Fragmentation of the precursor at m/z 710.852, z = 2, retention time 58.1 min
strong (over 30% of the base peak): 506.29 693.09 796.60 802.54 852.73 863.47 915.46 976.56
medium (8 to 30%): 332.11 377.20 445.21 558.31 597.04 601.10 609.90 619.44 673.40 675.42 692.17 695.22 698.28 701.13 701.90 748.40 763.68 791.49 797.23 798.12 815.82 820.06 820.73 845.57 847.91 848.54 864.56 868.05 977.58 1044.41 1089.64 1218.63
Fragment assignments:
  863.47 y7
  976.56 y8
  506.29 y4
  915.46 b8
  802.54 b7
  445.21 b4
  1089.64 y9
  1044.41 b9
  558.31 b5
  748.40 y6
  619.44 y5
  377.20 y3
  609.90 y10(2+)
  332.11 b3
  864.56 y7 isotope
  673.40 b6
  1218.63 y10
  977.58 y8 isotope
  675.42 y11(2+)
Proposed sequence: AMEIIDEIETTR
Match probability: 0.99
Not ruled out: none in contention
Mods: none; Calculated mass: 1419.6915 Da; Explained intensity: 58%; Cleavages seen: 9 of 11; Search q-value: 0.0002

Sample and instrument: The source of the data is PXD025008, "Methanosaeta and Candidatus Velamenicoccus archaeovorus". The sample: run type: fraction series; organism: Methanosaeta and Candidatus Velamenicoccus archaeovorus (enrichment culture); material: cells; medium: methanogenic medium with limonene as carbon source; extract: 10 000 S pellet (10kS cells); fraction: gel slice 02. Proteolytic enzyme: trypsin. Fragmentation: CID; instrument: LTQ Orbitrap Velos. Expect fragment mass errors of up to 0.5 m/z.